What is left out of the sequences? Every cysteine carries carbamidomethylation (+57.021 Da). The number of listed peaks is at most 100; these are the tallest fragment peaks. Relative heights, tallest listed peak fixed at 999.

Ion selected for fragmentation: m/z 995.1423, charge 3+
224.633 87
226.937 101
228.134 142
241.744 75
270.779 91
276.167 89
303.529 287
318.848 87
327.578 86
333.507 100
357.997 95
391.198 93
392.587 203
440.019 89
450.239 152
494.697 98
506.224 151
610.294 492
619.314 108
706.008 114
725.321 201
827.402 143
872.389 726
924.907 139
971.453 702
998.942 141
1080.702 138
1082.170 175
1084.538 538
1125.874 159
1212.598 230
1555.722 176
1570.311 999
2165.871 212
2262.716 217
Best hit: NLYDIFSQYGNIEDVQLVFDNYTGR 90%
Modified residues: none | Precursor error: +0.5 ppm | Bond coverage: 10 of 24 | Precursor neutral mass: 2982.405 Da | Residues whose order the peaks leave open: N1-L2, F6-V15, N21-R25
Annotation:
  610.29 y5
  725.32 y6
  872.39 y7
  971.45 y8
  1084.54 y9
  1212.60 y10
  228.13 b2
  391.20 b3
  506.22 b4
  619.31 b5

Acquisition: Species sampled: Schistosoma mansoni. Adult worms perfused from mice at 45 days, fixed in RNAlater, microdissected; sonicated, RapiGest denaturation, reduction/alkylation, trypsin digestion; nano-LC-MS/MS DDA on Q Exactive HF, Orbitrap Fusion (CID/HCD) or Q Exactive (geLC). The sample: material: esophageal fragment; time: adult, 45 days after mouse infection. The proteins were cleaved with trypsin.